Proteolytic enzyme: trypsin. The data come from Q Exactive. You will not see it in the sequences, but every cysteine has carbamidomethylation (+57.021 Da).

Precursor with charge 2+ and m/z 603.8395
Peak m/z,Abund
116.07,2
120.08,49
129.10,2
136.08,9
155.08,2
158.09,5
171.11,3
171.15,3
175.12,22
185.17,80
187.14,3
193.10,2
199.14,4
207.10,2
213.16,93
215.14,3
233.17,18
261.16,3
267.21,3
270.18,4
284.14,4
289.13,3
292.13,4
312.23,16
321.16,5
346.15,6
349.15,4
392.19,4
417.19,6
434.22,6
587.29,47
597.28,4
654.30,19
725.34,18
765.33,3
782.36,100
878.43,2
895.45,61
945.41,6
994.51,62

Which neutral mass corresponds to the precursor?
1205.664 Da, found by subtracting 1.00728 from the m/z and multiplying the difference by 2.

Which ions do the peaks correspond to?
- 175.12: y1 +R
- 434.22: y4 +AGM
- 597.28: y5 +Y
- 654.30: y6 +G
- 725.34: y7 +A
- 782.36: y8 +G
- 895.45: y9 +L
- 994.51: y10 +V
- 213.16: b2 +IV
- 312.23: b3 +V
- 158.09: y1-NH3
- 289.13: y2-NH3
- 346.15: y3-NH3
- 417.19: y4-NH3
- 765.33: y8-NH3
- 878.43: y9-NH3
- 185.17: a2
- 171.11: internal LG
- 171.15: internal VV-CO
- 199.14: internal VV
- 270.18: internal VLG
- 292.13: internal AGY
- 349.15: internal GAGY
- 136.08: imm. Y

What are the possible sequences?
  IVVLGAGYAGMR, almost certain

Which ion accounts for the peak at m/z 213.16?
At m/z 213.16: b2, corresponding to the first 2 residues (IV), charge 1+.

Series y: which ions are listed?
y1, y4, y5, y6, y7, y8, y9 and y10.